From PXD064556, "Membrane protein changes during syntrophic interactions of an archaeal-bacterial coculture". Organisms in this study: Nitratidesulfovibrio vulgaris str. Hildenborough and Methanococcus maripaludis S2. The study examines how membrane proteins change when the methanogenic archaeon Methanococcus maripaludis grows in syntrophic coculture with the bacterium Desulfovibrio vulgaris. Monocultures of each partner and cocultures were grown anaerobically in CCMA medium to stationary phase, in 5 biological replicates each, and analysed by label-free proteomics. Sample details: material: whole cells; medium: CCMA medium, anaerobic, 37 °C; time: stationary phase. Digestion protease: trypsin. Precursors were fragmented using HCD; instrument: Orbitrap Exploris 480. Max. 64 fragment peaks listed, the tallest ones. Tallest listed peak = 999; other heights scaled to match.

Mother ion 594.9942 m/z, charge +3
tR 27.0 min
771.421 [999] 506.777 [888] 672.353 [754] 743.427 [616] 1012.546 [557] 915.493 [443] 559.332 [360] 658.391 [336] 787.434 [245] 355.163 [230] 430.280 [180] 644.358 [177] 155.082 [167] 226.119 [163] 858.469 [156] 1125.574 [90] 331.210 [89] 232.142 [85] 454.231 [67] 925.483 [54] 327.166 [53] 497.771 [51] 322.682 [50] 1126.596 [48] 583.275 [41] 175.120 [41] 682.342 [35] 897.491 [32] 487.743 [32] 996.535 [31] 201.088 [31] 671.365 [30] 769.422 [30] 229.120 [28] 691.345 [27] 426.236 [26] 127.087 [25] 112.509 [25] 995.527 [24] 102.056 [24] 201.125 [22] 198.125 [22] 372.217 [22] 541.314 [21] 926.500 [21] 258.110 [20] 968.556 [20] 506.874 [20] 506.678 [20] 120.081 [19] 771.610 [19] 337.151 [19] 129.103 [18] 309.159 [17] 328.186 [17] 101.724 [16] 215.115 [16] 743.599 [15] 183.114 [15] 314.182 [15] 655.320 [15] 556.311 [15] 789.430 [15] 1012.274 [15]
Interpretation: VRDMGLVPGAEVEVVGR [high]
Precursor error: +8.4 ppm
Bonds covered: 10 of 16
Source protein: Ferrous iron transport protein A, putative (DVU_2572, Q728N1)
Location: 31-47
Species: Nitratidesulfovibrio vulgaris
Order taken from the database: V1-L6, V12-E13
Peak assignments:
imm E 102.056
b2-NH3²⁺ 120.081
int. PG-CO 127.087
int. PG 155.082
y1 175.120
int. AE 201.088
int. EV-CO 201.125
y2-NH3 215.115
int. PGA 226.119
int. EV 229.120
y2 232.142
int. GAE 258.110
y3-NH3 314.182
int. VEV 328.186
y3 331.210
int. PGAE 355.163
y4 430.280
int. PGAEV 454.231
y10-H2O²⁺ 497.771
y10²⁺ 506.777
y5-H2O 541.314
y11²⁺ 556.311
int. PGAEVE 583.275
a6 644.358
b6-NH3 655.320
y6 658.391
b6 672.353
a7 743.427
y7-H2O 769.422
b7 771.421
y7 787.434
y8 858.469
y9-H2O 897.491
y9 915.493
y10-NH3 995.527
b10 996.535
y10 1012.546
b11 1125.574